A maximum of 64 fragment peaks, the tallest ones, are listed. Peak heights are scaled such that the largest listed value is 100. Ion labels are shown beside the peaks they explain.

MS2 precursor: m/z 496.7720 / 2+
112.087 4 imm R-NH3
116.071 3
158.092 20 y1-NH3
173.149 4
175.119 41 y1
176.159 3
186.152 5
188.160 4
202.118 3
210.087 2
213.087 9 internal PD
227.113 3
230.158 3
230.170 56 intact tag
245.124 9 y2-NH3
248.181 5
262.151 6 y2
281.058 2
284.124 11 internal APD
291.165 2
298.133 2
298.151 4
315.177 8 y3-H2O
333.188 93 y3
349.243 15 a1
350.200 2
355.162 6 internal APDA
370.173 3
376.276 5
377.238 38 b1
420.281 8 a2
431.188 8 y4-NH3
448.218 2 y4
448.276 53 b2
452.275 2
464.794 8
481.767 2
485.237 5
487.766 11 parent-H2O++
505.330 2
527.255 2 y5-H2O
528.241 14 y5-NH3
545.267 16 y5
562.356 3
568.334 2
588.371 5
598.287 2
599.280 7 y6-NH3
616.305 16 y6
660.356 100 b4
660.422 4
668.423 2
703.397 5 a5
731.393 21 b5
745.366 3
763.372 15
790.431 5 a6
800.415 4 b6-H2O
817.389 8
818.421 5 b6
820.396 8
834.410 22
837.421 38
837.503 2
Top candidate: [TMT6plex]-FAPDASR
Posterior probability: 0.99
Elemental formula: C41[13C]4H70N11[15N]O13; Calculated monoisotopic mass: 991.5290 Da; Cleavages seen: 6 of 6; Precursor neutral mass: 991.529 Da

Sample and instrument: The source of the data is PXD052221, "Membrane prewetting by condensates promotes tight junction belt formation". Source organism: Canis lupus familiaris. Recorded for this sample: strain: MDCK-II. The proteins were cleaved with trypsin. Instrument used: Orbitrap Fusion Lumos.